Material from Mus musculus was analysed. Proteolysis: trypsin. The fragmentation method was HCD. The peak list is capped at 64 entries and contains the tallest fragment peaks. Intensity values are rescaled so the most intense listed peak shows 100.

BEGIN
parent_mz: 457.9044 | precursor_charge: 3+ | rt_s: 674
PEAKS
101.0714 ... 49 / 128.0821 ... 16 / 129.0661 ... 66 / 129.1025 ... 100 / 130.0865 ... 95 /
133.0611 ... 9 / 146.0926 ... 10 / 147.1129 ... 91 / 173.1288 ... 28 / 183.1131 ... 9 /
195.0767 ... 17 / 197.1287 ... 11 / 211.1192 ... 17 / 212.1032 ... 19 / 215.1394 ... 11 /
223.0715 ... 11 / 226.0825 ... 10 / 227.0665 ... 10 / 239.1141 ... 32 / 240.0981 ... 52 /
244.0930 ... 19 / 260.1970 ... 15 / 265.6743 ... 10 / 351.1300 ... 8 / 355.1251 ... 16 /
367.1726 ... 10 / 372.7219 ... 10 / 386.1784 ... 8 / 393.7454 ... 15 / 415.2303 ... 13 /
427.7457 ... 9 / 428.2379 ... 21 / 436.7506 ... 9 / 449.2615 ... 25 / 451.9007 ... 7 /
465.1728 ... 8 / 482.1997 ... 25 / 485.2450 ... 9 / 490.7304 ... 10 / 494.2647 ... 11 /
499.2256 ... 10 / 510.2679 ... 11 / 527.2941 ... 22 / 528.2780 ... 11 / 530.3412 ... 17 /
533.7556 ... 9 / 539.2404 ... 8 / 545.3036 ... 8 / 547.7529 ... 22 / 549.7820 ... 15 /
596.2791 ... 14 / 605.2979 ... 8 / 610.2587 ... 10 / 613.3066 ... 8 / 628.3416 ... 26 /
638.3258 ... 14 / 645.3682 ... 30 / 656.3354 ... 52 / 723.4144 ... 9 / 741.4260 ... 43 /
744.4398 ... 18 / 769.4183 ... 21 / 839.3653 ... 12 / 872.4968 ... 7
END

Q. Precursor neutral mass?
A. Take the m/z, subtract 1.00728, multiply what remains by 3, and you get 1370.691 Da.

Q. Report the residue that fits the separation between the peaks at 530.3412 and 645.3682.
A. The two peaks differ by 115.0270; this matches aspartate (D), residue mass 115.0269.

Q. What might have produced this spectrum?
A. QQQDQVDRNIK
Estimated probability: 99%

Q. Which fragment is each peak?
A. {"a1": 101.0714, "y1-H2O": 129.1025, "y1-NH3": 130.0865, "y1": 147.1129, "b2-H2O": 239.1141, "b2-NH3": 240.0981, "int. QD": 244.0930, "y2": 260.1970, "y4 2+": 265.6743, "b3-H2O": 367.1726, "y6 2+": 372.7219, "int. DRN": 386.1784, "y7-H2O 2+": 427.7457, "y7-NH3 2+": 428.2379, "y7 2+": 436.7506, "parent-H2O 3+": 451.9007, "b4-H2O": 482.1997, "int. VDRN": 485.2450, "b8-H2O 2+": 490.7304, "y8 2+": 494.2647, "y4": 530.3412, "b9-H2O 2+": 547.7529, "y9-NH3 2+": 549.7820, "b5-H2O": 610.2587, "y5-NH3": 628.3416, "y5": 645.3682, "y6": 744.4398, "y7": 872.4968}

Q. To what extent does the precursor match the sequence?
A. Calculated m/z 457.9040 implies an error of +0.8 ppm.

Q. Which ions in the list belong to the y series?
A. y1, y2, y4, y5, y6, y7 and y8.

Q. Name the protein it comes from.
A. Non-POU domain-containing octamer-binding protein (Nono, Q99K48), residues 282 to 292.

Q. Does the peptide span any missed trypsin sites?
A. The peptide has 1, after R8.